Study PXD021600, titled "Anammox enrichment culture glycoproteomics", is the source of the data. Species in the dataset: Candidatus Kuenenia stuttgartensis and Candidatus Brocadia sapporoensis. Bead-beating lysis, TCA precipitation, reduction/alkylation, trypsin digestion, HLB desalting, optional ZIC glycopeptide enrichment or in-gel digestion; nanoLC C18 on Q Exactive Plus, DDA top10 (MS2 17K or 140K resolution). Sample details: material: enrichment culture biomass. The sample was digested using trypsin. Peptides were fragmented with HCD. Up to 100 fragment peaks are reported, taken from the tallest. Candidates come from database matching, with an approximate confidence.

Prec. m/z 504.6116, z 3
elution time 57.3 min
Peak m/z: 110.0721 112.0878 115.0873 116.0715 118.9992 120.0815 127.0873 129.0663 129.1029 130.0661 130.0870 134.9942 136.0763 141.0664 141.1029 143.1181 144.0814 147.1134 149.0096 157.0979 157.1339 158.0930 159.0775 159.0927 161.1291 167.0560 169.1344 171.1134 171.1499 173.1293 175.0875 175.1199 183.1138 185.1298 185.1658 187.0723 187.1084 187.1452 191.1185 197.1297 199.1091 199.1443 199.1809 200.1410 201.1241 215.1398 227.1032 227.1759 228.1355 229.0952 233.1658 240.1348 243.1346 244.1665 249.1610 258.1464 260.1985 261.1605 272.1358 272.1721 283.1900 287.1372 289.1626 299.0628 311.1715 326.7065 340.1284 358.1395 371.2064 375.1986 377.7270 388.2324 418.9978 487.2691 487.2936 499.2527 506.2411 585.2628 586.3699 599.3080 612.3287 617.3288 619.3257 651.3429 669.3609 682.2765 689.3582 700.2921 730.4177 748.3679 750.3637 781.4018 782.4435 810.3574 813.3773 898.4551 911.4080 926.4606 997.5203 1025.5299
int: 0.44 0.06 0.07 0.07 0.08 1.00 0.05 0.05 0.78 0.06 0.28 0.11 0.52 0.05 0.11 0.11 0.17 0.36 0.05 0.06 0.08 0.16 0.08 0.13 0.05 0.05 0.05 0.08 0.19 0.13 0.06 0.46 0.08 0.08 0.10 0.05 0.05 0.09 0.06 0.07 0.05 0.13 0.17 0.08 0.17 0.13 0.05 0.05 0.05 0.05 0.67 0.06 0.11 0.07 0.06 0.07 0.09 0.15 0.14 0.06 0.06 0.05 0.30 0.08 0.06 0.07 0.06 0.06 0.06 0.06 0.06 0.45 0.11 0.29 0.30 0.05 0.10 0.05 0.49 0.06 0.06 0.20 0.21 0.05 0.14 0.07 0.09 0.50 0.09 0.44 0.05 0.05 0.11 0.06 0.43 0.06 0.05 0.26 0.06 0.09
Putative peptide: ESRPDDLIVVVGGR (firm, 99%)
Mods: none | Theoretical neutral mass: 1510.8104 Da | Share of listed intensity explained: 25% | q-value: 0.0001 | Source protein: Phosphoribosylformylglycinamidine synthase subunit PurL (PurC, Q1Q6R1) | Measured neutral mass: 1510.813 Da
Explained peaks: {"112.0878": "immonium R-NH3", "158.0930": "y1-NH3", "175.1199": "y1", "272.1358": "y3-NH3", "289.1626": "y3", "371.2064": "y4-NH3", "388.2324": "y4", "585.2628": "b5", "586.3699": "y6", "669.3609": "b13^2", "682.2765": "b6-H2O", "700.2921": "b6", "813.3773": "b7", "926.4606": "b8", "1025.5299": "b9"}